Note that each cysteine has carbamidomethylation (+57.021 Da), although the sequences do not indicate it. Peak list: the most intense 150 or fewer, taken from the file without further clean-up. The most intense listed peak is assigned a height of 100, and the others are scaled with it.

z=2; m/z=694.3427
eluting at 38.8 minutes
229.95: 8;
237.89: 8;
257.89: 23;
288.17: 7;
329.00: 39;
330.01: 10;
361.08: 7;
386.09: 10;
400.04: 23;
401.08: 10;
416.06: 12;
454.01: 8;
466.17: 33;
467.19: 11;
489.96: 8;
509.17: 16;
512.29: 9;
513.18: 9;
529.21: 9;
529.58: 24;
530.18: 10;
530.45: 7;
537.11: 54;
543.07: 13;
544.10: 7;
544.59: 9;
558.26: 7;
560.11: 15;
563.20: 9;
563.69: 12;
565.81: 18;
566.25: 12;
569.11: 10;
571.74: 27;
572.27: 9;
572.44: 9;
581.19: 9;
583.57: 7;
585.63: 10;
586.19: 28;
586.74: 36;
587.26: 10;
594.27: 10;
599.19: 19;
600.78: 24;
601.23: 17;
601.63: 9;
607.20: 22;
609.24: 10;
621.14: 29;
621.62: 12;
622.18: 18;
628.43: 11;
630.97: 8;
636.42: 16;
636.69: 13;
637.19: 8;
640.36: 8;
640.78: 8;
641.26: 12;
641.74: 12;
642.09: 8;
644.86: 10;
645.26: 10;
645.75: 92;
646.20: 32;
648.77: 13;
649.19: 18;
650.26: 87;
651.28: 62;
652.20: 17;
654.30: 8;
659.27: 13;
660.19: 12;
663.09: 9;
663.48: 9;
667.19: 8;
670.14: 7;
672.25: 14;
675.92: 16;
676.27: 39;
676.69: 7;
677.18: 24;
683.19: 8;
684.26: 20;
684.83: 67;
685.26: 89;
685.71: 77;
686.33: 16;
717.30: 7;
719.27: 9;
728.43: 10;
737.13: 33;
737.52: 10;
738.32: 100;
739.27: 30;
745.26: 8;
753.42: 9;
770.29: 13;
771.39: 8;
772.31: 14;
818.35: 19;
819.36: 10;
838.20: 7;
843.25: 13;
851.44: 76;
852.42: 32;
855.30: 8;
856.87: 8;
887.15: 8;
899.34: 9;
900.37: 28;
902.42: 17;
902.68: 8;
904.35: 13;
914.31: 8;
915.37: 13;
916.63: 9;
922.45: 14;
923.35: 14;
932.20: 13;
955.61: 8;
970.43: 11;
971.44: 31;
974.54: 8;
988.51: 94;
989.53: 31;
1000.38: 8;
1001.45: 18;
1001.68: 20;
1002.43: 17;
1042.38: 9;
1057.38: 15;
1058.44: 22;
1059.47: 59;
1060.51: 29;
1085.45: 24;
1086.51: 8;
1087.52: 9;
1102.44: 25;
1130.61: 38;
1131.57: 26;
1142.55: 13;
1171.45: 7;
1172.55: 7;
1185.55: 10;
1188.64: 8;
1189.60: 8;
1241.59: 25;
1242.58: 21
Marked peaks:
mz,ion
466.17,y4
594.27,y5 +Q
651.28,y6 +G
738.32,y7 +S
851.44,y8 +L
988.51,y9 +H
1059.47,y10 +A
1130.61,y11 +A
645.75,y12²⁺ +C
329.00,b3 +PCA
400.04,b4 +A
537.11,b5 +H
650.26,b6 +L
737.13,b7 +S
922.45,b9 +GQ
1085.45,b10 +Y
1241.59,b12 +GV
970.43,y9-H2O
719.27,b7-H2O
904.35,b9-H2O
229.95,a2
509.17,a5
685.26,p-H2O²⁺
467.19,y4 13C
652.20,y6 13C
739.27,y7 13C
852.42,y8 13C
989.53,y9 13C
1060.51,y10 13C
1086.51,b10 13C
1131.57,y11 13C
1242.58,b12 13C
What it could be:
  PCAAHLSGQYGVK: 0.99
Modifications: only the fixed ones; Elemental formula: C60H94N18O18S; Monoisotopic mass: 1386.6714 Da; Cleavages seen: 11 of 12; Neutral mass: 1386.671 Da; Specificity: one end was not made by the enzyme; Order not shown by the fragments: G11-V12

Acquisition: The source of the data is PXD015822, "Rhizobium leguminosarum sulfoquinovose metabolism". Origin (species): Rhizobium cf. leguminosarum. Experimental condition: material: whole cell lysate; treatment: sulfoquinovose. Enzyme used for proteolysis: trypsin. Run on LTQ Orbitrap Elite, fragmented with CID. Expect fragment mass errors of up to 0.5 m/z.